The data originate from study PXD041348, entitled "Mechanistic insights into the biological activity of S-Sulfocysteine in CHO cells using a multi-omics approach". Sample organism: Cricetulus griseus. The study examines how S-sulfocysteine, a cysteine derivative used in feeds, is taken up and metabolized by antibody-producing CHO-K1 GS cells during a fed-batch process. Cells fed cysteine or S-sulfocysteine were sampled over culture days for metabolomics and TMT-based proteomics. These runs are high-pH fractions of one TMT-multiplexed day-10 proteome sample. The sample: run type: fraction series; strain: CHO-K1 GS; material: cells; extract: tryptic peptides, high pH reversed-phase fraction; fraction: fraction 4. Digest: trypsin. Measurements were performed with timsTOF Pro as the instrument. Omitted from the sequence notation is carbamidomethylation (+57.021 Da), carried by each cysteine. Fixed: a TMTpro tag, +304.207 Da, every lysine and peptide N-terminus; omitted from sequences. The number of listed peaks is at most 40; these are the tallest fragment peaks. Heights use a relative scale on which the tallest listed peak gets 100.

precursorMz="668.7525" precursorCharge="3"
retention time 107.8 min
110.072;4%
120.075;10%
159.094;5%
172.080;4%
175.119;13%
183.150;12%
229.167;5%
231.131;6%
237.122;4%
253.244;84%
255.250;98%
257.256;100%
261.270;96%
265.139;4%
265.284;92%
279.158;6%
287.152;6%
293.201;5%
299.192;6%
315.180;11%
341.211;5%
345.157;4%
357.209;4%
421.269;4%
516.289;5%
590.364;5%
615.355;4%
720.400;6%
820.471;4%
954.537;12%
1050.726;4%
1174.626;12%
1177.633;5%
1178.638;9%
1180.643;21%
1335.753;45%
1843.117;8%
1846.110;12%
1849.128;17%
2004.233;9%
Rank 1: ILSKPIEVQVGGR
Confidence: probable
Molecular formula: C78[13C]14H160N20[15N]4O24
Neutral mass: 2003.236 Da
Annotation:
110.072;4% unknown
120.075;10% unknown
159.094;5% unknown
172.080;4% unknown
175.119;13% y1
183.150;12% unknown
229.167;5% unknown
231.131;6% unknown
237.122;4% unknown
253.244;84% unknown
255.250;98% unknown
257.256;100% unknown
261.270;96% unknown
265.139;4% unknown
265.284;92% unknown
279.158;6% unknown
287.152;6% unknown
293.201;5% unknown
299.192;6% unknown
315.180;11% unknown
341.211;5% unknown
345.157;4% unknown
357.209;4% unknown
421.269;4% unknown
516.289;5% y5
590.364;5% unknown
615.355;4% y6
720.400;6% unknown
820.471;4% unknown
954.537;12% y9
1050.726;4% b4
1174.626;12% unknown
1177.633;5% unknown
1178.638;9% unknown
1180.643;21% unknown
1335.753;45% unknown
1843.117;8% unknown
1846.110;12% unknown
1849.128;17% unknown
2004.233;9% unknown